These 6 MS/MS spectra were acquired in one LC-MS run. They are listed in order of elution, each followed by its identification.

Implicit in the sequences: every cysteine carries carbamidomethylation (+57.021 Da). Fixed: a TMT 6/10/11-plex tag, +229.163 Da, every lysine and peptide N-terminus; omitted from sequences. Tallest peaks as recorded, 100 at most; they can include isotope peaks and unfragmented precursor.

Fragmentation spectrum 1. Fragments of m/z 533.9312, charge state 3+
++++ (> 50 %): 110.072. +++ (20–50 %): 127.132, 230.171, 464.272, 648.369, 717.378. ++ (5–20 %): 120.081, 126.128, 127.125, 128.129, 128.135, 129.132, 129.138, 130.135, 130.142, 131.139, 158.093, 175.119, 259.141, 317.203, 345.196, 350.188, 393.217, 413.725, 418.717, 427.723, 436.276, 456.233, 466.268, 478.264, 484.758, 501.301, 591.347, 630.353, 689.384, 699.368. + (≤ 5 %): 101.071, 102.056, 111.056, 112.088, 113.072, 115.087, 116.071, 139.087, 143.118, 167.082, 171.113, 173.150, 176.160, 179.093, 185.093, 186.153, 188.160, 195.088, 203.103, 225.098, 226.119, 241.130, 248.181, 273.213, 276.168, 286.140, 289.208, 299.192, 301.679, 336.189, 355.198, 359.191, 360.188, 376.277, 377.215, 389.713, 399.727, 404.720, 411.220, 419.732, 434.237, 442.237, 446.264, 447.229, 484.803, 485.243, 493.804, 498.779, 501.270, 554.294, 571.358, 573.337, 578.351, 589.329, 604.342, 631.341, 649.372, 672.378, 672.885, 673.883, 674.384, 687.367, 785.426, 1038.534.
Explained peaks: 175.119 y1 +R; 276.168 y2 +T; 377.215 y3 +T; 478.264 y4 +T; 591.347 y5 +L; 648.369 y6 +G; 785.426 y7 +H; 393.217 y7++; 317.203 b1 +S; 464.272 b2 +F; 158.093 y1-NH3; 259.141 y2-NH3; 360.188 y3-NH3; 573.337 y5-H2O; 631.341 y6-NH3; 1038.534 y10-H3PO4; 446.264 b2-H2O; 717.378 b5-H3PO4; 427.723 b6-H3PO4++; 456.233 b7-H3PO4++; 289.208 a1; 436.276 a2; 501.270 parent-H3PO4+++; 143.118 internal-GL-CO; 171.113 internal-GL; 185.093 internal-TT-H2O; 195.088 internal-HG; 203.103 internal-TT; 225.098 internal-SH; 110.072 H immonium; 112.088 R-NH3 immonium; 120.081 F immonium; 230.171 whole tag; 126.128 reporter ion; 127.125 reporter ion; 127.132 reporter ion; 128.129 reporter ion; 128.135 reporter ion; 129.132 reporter ion; 129.138 reporter ion; 130.135 reporter ion; 130.142 reporter ion; 131.139 reporter ion; 649.372 y6 iso1
Best hit: SFPS(ph)SHGLTTTR (0.95); SFPSS(ph)HGLTTTR (0.05)
Mods: phosphorylation on S4 | Theoretical neutral mass: 1598.7657 Da | Intensity explained: 74% | Bonds covered: 9 of 11 | Order not fixed by the main ion series: P3-S5

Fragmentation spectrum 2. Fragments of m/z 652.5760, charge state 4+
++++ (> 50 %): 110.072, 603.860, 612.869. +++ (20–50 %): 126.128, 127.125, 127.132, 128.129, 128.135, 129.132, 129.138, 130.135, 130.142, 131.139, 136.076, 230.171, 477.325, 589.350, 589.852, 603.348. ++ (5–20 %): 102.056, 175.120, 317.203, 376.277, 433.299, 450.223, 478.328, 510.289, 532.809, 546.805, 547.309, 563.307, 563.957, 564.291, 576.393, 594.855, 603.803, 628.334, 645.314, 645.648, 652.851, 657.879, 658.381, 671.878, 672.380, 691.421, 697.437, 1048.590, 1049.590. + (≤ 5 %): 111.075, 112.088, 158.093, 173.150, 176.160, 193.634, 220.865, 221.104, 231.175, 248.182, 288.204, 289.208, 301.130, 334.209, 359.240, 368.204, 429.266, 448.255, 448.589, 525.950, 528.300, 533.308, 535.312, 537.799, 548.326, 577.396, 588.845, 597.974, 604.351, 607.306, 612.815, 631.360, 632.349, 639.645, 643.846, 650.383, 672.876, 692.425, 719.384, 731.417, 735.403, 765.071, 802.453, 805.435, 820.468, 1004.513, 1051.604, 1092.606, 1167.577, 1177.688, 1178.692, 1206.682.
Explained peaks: 376.277 y1 +K; 477.325 y2 +T; 576.393 y3 +V; 691.421 y4 +D; 820.468 y5 +E; 317.203 b1 +S; 334.209 b4++ +PPR; 1092.606 b9; 546.805 b9++; 603.348 b10++ +L; 671.878 b11++ +H; 448.255 b11+++; 802.453 y5-H2O; 1004.513 y7-H3PO4; 1167.577 y8-H3PO4; 650.383 b4-NH3; 537.799 b9-H2O++; 289.208 a1; 632.349 internal-PPRPSP; 102.056 E immonium; 110.072 H immonium; 112.088 R-NH3 immonium; 136.076 Y immonium; 230.171 whole tag; 126.128 reporter ion; 127.125 reporter ion; 127.132 reporter ion; 128.129 reporter ion; 128.135 reporter ion; 129.132 reporter ion; 129.138 reporter ion; 130.135 reporter ion; 130.142 reporter ion; 131.139 reporter ion; 111.075 H immonium iso1; 231.175 whole tag iso1; 448.589 b11+++ iso1; 478.328 y2 iso1; 547.309 b9++ iso1; 577.396 y3 iso1; 672.380 b11++ iso1; 672.876 b11++ iso2; 692.425 y4 iso1
Best hit: SPPRPSPGSLHYS(ph)DEDVTK (0.95)
Mods: phosphorylation on S13 | Theoretical neutral mass: 2606.2783 Da | Intensity explained: 59% | Bonds covered: 10 of 18 | Order not fixed by the main ion series: P2-R4, P5-S9, Y12-D14

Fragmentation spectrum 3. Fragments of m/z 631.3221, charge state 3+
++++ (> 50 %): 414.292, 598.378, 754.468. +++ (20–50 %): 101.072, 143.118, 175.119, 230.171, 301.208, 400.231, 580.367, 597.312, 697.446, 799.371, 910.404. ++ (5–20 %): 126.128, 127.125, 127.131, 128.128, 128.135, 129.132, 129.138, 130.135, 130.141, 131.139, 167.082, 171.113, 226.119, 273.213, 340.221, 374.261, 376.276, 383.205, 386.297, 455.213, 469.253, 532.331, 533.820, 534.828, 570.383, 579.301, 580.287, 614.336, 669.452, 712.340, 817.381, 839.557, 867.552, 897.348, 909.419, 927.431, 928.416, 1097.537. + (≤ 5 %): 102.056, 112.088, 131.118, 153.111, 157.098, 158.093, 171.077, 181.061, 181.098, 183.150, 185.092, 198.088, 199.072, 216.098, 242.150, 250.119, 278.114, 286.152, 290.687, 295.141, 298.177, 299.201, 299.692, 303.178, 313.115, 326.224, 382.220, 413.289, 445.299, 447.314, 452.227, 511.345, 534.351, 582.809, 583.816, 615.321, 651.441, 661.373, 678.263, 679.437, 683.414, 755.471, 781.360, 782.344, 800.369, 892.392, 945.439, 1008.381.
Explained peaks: 175.119 y1 +R; 303.178 y2 +Q; 400.231 y3 +P; 897.348 y7; 301.208 b1 +A; 414.292 b2 +L; 511.345 b3 +P; 598.378 b4 +S; 697.446 b5 +V; 754.468 b6 +G; 867.552 b7 +L; 158.093 y1-NH3; 286.152 y2-NH3; 382.220 y3-H2O; 383.205 y3-NH3; 469.253 y4-H3PO4; 597.312 y5-H3PO4; 678.263 y5-NH3; 712.340 y6-H3PO4; 799.371 y7-H3PO4; 927.431 y8-H3PO4; 1008.381 y8-NH3; 1097.537 y10-H3PO4; 580.367 b4-H2O; 679.437 b5-H2O; 273.213 a1; 386.297 a2; 570.383 a4; 669.452 a5; 839.557 a7; 143.118 internal-GL-CO; 157.098 internal-VG; 167.082 internal-PS-H2O; 171.113 internal-GL; 185.092 internal-PS; 198.088 internal-QS-H2O; 216.098 internal-QS; 226.119 internal-PQ; 242.150 internal-LQ; 298.177 internal-LPS; 101.072 Q immonium; 112.088 R-NH3 immonium; 230.171 whole tag; 126.128 reporter ion; 127.125 reporter ion; 127.131 reporter ion; 128.128 reporter ion; 128.135 reporter ion; 129.132 reporter ion; 129.138 reporter ion; 130.135 reporter ion; 130.141 reporter ion; 131.139 reporter ion; 755.471 b6 iso1; 800.369 y7-H3PO4 iso1
Best hit: ALPSVGLQSDQS(ph)PQR (0.99)
Mods: phosphorylation on S12 | Theoretical neutral mass: 1890.9403 Da | Intensity explained: 80% | Bonds covered: 11 of 14 | Order not fixed by the main ion series: S9-S12

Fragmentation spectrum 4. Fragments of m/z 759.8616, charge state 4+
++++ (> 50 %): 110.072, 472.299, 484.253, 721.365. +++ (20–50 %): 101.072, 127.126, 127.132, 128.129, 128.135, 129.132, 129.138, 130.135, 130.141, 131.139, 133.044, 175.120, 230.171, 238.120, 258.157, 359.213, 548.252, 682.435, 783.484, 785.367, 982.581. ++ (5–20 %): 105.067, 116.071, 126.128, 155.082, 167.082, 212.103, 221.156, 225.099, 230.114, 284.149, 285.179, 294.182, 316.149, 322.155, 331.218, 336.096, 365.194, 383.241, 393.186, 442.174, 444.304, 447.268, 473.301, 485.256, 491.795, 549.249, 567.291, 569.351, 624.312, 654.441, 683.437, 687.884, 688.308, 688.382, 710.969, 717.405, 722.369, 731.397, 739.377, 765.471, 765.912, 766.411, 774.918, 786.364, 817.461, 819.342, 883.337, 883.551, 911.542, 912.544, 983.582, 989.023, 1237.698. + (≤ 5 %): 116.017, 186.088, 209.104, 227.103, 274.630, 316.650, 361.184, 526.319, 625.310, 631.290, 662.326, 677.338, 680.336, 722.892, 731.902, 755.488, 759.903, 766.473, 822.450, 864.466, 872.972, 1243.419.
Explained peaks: 175.120 y1 +R; 322.155 y2 +M(ox); 548.252 y4 +PE; 274.630 y4++; 883.337 y7 +PGT(ph); 442.174 y7++; 359.213 b1 +E; 472.299 b2 +L; 569.351 b3 +P; 682.435 b4 +L; 783.484 b5 +T; 911.542 b6 +Q; 982.581 b7 +A; 1237.698 b10 +PSA; 687.884 b11++ +H; 731.397 b12++ +S; 774.918 b13++ +S; 258.157 y2-CH4SO; 484.253 y4-CH4SO; 631.290 y5-H3PO4; 316.149 y5-H3PO4++; 688.308 y6-H3PO4; 785.367 y7-H3PO4; 819.342 y7-CH4SO; 393.186 y7-H3PO4++; 765.471 b5-H2O; 722.892 b12-NH3++; 765.912 b13-H2O++; 822.450 b14-H2O++; 872.972 b15-H2O++; 331.218 a1; 444.304 a2; 654.441 a4; 755.488 a5; 883.551 a6; 155.082 internal-PG; 209.104 internal-AH; 212.103 internal-TQ-H2O; 225.099 internal-HS; 227.103 internal-PE; 230.114 internal-TQ; 336.096 internal-PGT(ph); 101.072 Q immonium; 110.072 H immonium; 133.044 C(cam) immonium; 230.171 whole tag; 126.128 reporter ion; 127.126 reporter ion; 127.132 reporter ion; 128.129 reporter ion; 128.135 reporter ion; 129.132 reporter ion; 129.138 reporter ion; 130.135 reporter ion; 130.141 reporter ion; 131.139 reporter ion; 316.650 y5-H3PO4++ iso1; 473.301 b2 iso1; 485.256 y4-CH4SO iso1; 683.437 b4 iso1; 688.382 b11++ iso1; 731.902 b12++ iso1; 766.411 b13-H2O++ iso1; 766.473 b5-H2O iso1; 786.364 y7-H3PO4 iso1; 912.544 b6 iso1; 983.582 b7 iso1
Best hit: ELPLTQAPSAHSSITSGSCPGT(ph)PEM(ox)R (0.99)
Mods: phosphorylation on T22 and oxidation on M25 | Theoretical neutral mass: 3035.3932 Da | Intensity explained: 78% | Bonds covered: 15 of 25 | Order not fixed by the main ion series: P8-A10, I14-C19, P20-T22, P23-E24

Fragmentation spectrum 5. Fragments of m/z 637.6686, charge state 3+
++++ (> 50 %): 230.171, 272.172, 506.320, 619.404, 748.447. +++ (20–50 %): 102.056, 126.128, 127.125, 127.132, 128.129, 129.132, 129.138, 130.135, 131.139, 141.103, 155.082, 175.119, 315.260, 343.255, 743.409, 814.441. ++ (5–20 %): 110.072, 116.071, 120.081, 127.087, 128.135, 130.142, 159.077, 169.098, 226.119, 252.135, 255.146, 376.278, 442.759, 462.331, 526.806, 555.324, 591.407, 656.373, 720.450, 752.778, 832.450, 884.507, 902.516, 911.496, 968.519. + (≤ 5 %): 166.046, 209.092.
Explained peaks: 175.119 y1 +R; 272.172 y2 +P; 343.255 b1 +I; 506.320 b2 +Y; 619.404 b3 +L; 748.447 b4 +E; 902.516 b6 +PG; 255.146 y2-NH3; 555.324 y5-H3PO4; 656.373 y6-H3PO4; 743.409 y7-H3PO4; 814.441 y8-H3PO4; 911.496 y9-H3PO4; 968.519 y10-H3PO4; 884.507 b6-H2O; 315.260 a1; 591.407 a3; 720.450 a4; 127.087 internal-PG-CO; 141.103 internal-PA-CO; 155.082 internal-PG; 159.077 internal-AS; 169.098 internal-PA; 226.119 internal-GPA; 252.135 internal-PGP; 102.056 E immonium; 230.171 whole tag; 126.128 reporter ion; 127.125 reporter ion; 127.132 reporter ion; 128.129 reporter ion; 128.135 reporter ion; 129.132 reporter ion; 129.138 reporter ion; 130.135 reporter ion; 130.142 reporter ion; 131.139 reporter ion
Best hit: IYLEPGPASTSLT(ph)PR (0.85); IYLEPGPASTS(ph)LTPR (0.10)
Mods: phosphorylation on T13 | Theoretical neutral mass: 1909.9753 Da | Intensity explained: 92% | Bonds covered: 7 of 14 | Order not fixed by the main ion series: P5-G6, P7-T13

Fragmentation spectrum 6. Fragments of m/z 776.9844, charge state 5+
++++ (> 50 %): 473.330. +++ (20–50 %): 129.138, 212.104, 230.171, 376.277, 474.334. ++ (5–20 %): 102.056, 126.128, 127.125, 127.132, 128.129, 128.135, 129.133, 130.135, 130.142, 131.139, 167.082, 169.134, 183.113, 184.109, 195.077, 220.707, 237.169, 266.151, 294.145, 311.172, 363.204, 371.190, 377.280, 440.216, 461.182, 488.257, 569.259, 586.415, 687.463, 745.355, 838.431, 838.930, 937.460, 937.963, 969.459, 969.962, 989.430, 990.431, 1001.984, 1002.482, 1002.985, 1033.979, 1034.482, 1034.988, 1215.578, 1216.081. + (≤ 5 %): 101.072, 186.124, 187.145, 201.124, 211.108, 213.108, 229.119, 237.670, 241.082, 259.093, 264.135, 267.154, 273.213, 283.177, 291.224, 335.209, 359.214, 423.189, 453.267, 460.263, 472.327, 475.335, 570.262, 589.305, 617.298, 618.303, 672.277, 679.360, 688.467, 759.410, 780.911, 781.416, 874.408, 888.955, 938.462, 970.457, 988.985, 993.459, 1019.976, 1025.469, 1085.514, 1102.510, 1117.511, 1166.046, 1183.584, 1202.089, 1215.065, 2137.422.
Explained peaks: 376.277 y1 +K; 473.330 y2 +P; 237.169 y2++; 586.415 y3 +L; 687.463 y4 +T; 359.214 b1 +E; 488.257 b2 +E; 617.298 b3 +E; 745.355 b4 +Q; 874.408 b5 +E; 989.430 b6 +D; 1102.510 b7 +L; 780.911 b9++ +TK; 838.431 b10++ +D; 969.459 b12++ +M(ox)D; 1033.979 b13++ +E; 1025.469 b13-NH3++; 460.263 a2; 589.305 a3; 183.113 internal-VT-H2O; 184.109 internal-PN-CO; 201.124 internal-VT; 212.104 internal-PN; 229.119 internal-DL; 241.082 internal-EE-H2O; 259.093 internal-EE; 311.172 internal-VPN; 440.216 internal-PNVE; 461.182 internal-PS(ph)PV; 569.259 internal-PNVEE; 672.277 internal-PS(ph)PVPN; 101.072 Q immonium; 102.056 E immonium; 230.171 whole tag; 126.128 reporter ion; 127.125 reporter ion; 127.132 reporter ion; 128.129 reporter ion; 128.135 reporter ion; 129.133 reporter ion; 129.138 reporter ion; 130.135 reporter ion; 130.142 reporter ion; 131.139 reporter ion; 213.108 internal-PN iso1; 237.670 y2++ iso1; 377.280 y1 iso1; 474.334 y2 iso1; 475.335 y2 iso2; 570.262 internal-PNVEE iso1; 618.303 b3 iso1; 688.467 y4 iso1; 781.416 b9++ iso1; 838.930 b10++ iso1; 969.962 b12++ iso1; 970.457 b12++ iso2; 990.431 b6 iso1; 1034.482 b13++ iso1; 1034.988 b13++ iso2
Best hit: EEEQEDLTKDM(ox)DEPS(ph)PVPNVEEVTLPK (0.99)
Mods: oxidation on M11 and phosphorylation on S15 | Theoretical neutral mass: 3879.8833 Da | Intensity explained: 76% | Bonds covered: 15 of 26 | Order not fixed by the main ion series: T8-K9, M11-D12, P14-V23

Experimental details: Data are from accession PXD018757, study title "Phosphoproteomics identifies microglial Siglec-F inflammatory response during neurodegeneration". Origin (species): Mus musculus. The sample: method: TMT labelled, phosphopeptide enrichment, LC-MS/MS. Enzymatic digestion was performed using trypsin. Fragmentation used: HCD.